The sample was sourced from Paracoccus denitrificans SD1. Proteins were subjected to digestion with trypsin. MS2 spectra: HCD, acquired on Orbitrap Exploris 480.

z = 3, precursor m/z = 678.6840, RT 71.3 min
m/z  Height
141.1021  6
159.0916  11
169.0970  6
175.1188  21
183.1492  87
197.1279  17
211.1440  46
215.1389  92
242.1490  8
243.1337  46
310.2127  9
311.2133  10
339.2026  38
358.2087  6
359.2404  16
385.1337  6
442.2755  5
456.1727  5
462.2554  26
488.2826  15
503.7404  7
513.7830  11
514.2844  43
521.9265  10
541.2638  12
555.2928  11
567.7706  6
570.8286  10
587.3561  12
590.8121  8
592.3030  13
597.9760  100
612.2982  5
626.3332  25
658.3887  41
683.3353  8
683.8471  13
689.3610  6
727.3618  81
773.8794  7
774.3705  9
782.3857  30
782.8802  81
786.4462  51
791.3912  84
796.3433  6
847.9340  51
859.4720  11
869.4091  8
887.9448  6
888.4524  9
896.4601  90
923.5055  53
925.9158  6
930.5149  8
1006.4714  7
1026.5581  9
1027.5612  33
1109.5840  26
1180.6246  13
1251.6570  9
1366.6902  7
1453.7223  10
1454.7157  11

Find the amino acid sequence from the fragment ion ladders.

Precursor m/z 678.6840 at 3+ works out to 2033.030 Da neutral mass.

y ladder, read from the C-terminal end, beginning with water plus a proton (19.018):
y1 175.1188: +156.1010 = R
y3 359.2404: +184.1216 = a gap consistent with A + L/I
y4 488.2826: +129.0422 = E
y5 587.3561: +99.0735 = V
y6 658.3887: +71.0326 = A
y7 786.4462: +128.0575 = Q
y8 923.5055: +137.0593 = H
y9 1109.5840: +186.0785 = W
y10 1180.6246: +71.0406 = A
y11 1251.6570: +71.0324 = A
y12 1366.6902: +115.0332 = D
y13 1453.7223: +87.0321 = S
Whole peptide (MH+) minus the last y ion: 580.32 = a gap, left open

The steps fix [gap 580.32]SDAAWHQAVE[gap 184.1216]R, where a mass stands for residues that they leave open.

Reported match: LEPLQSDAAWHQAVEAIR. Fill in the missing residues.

580.32: LEPLQ, 580.322 by calculation
184.1216: AI, 184.121 by calculation
Calculated mass 2033.033 Da; observed 2033.030 Da.

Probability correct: 0.99
Explained peaks: 159.0916 (W immonium), 175.1188 (y1), 183.1492 (PL-CO internal), 211.1440 (PL internal), 215.1389 (a2), 242.1490 (LQ internal), 243.1337 (b2), 339.2026 (PLQ internal), 359.2404 (y3), 462.2554 (y8++), 488.2826 (y4), 541.2638 (PLQSD internal), 555.2928 (y9++), 587.3561 (y5), 590.8121 (y10++), 597.9760 (y16+++), 612.2982 (PLQSDA internal), 626.3332 (y11++), 658.3887 (y6), 683.8471 (y12++), 727.3618 (y13++), 773.8794 (b14++), 782.3857 (y14-H2O++), 782.8802 (y14-NH3++), 786.4462 (y7), 791.3912 (y14++), 847.9340 (y15++), 887.9448 (y16-NH3++), 888.4524 (y16-NH3++ M+1), 896.4601 (y16++), 923.5055 (y8), 1109.5840 (y9), 1180.6246 (y10), 1251.6570 (y11), 1366.6902 (y12), 1453.7223 (y13), 1454.7157 (y13 M+1)